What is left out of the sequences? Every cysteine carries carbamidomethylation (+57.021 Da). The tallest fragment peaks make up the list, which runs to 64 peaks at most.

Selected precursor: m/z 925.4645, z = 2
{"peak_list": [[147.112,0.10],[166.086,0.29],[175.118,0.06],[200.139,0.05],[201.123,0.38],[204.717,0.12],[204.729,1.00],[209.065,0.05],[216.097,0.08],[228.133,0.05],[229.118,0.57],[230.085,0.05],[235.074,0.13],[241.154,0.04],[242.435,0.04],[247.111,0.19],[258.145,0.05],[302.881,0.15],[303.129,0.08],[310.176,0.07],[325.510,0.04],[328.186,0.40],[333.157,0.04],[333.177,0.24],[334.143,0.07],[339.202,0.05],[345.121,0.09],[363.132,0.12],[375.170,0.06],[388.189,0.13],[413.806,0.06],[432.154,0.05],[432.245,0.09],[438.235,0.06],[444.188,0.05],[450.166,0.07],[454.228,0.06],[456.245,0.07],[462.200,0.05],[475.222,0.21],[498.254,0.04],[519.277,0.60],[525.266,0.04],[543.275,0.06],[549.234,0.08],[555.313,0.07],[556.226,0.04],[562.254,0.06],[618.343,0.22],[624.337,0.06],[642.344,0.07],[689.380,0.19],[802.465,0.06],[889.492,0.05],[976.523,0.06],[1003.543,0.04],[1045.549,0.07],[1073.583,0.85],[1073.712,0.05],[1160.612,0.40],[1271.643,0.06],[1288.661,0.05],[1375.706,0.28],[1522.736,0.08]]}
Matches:
1. DIVM(ox)SQSPSSLAVSVGEK	firm
Mods: oxidation on M4
Elemental formula: C77H132N20O30S
Error: +0.3 ppm
Intensity explained: 67%
Bonds covered: 15 of 17
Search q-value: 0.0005
Precursor neutral mass: 1848.914 Da
Order taken from the database: D1-I2, G16-E17
Assigned peaks:
mz,ion
1073.583,y11
519.277,y5
229.118,b2
328.186,b3
1160.612,y12
201.123,a2
1375.706,y14
333.177,y3
618.343,y6
475.222,b4
247.111,int(VM(ox))
689.380,y7
235.074,int(M(ox)S)
363.132,int(M(ox)SQ)
147.112,y1
432.245,y4
345.121,int(M(ox)SQ-H2O)
303.129,int(SQS)
216.097,int(SQ)
1522.736,y15
450.166,int(M(ox)SQS)
334.143,int(VM(ox)S)
310.176,b3-H2O
555.313,int(PSSLAV)
456.245,int(PSSLA)
562.254,b5
976.523,y10
1271.643,y13-NH3
802.465,y8
462.200,int(VM(ox)SQ)
889.492,y9
258.145,y2-H2O
1288.661,y13
498.254,b5-CH4SO

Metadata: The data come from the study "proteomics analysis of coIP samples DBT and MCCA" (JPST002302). The sample is from Mus musculus. The sample: genotype: wild type; treatment: IgG control pull-down. Enzymatic digestion was performed using trypsin. The instrument was Q Exactive, and the fragmentation method was HCD.